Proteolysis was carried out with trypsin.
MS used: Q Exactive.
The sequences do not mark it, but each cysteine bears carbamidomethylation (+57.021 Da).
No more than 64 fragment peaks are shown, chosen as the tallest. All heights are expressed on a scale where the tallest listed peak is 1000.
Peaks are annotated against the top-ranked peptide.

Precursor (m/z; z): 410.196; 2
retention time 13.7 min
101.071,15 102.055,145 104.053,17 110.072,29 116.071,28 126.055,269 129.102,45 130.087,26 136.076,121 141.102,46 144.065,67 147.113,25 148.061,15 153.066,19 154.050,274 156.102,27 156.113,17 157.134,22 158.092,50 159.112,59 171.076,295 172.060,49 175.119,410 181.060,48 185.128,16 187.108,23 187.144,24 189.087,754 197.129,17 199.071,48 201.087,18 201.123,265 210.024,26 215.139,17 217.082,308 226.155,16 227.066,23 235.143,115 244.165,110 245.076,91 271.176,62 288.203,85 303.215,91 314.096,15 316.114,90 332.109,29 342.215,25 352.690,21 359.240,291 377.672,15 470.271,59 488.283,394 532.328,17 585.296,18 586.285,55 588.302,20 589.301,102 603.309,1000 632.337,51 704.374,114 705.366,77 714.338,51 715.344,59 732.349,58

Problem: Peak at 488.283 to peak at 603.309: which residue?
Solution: It works out to 115.026, which fits aspartate (D) (residue mass 115.027).

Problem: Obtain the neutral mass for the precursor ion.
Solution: From (m/z − 1.00728) × 2 we get 818.377 Da.

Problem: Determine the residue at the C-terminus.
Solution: R (arginine).

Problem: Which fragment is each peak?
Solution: 102.055 Imm-E | 157.134 internal-AI-CO | 158.092 y1-NH3 | 175.119 y1 | 185.128 internal-AI | 189.087 a2 | 199.071 b2-H2O | 201.087 internal-EA | 217.082 b2 | 227.066 internal-ED-H2O | 245.076 internal-ED | 271.176 y2-NH3 | 288.203 y2 | 314.096 b3-H2O | 316.114 internal-DEA | 332.109 b3 | 342.215 y3-NH3 | 359.240 y3 | 470.271 y4-H2O | 488.283 y4 | 585.296 y5-H2O | 586.285 y5-NH3 | 603.309 y5 | 714.338 y6-H2O | 732.349 y6

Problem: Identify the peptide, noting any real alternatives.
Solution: SEDEAIR [high]

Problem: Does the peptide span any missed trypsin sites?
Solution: No site was missed.

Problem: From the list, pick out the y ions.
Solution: y1, y2, y3, y4, y5 and y6.

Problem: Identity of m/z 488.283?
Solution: That peak, m/z 488.283, is y4: the last 4 residues (EAIR), charge 1+.

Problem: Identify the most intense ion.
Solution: That peak, m/z 603.309, is y5: the last 5 residues (DEAIR), charge 1+.